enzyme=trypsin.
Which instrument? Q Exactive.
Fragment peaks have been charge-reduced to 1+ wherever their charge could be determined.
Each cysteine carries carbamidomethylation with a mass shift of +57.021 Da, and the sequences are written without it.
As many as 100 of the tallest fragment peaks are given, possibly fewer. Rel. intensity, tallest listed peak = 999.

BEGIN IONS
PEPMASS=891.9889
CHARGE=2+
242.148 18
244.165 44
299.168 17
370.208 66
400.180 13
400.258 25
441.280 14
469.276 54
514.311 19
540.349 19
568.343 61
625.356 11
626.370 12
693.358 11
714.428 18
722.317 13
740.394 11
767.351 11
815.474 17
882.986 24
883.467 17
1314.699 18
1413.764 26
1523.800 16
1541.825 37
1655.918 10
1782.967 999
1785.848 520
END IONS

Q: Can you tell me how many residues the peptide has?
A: Length: 17 residues.

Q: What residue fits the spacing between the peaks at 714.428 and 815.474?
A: Observed 101.046, residue mass 101.048, matched to threonine (T).

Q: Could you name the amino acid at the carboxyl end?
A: It is arginine (R).

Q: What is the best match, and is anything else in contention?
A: {"AGIQVVGDDLTVTNPKR": "confident, 99%"}

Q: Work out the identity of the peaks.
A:
* 242.148 = b3+
* 370.208 = b4+
* 441.280 = a5+
* 469.276 = b5+
* 514.311 = y4+
* 540.349 = a6+
* 568.343 = b6+
* 625.356 = b7+
* 714.428 = y6+
* 740.394 = b8+
* 815.474 = y7+
* 882.986 = prec-H2O++
* 883.467 = prec-NH3++
* 1314.699 = y12+
* 1413.764 = y13+
* 1523.800 = y14-H2O+
* 1541.825 = y14+
* 1782.967 = prec+

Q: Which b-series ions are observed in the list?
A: b3, b4, b5, b6, b7 and b8.

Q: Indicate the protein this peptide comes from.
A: Alpha-enolase (ENO1, P06733), residues 311 to 327.

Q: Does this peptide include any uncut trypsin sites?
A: 1: after K16.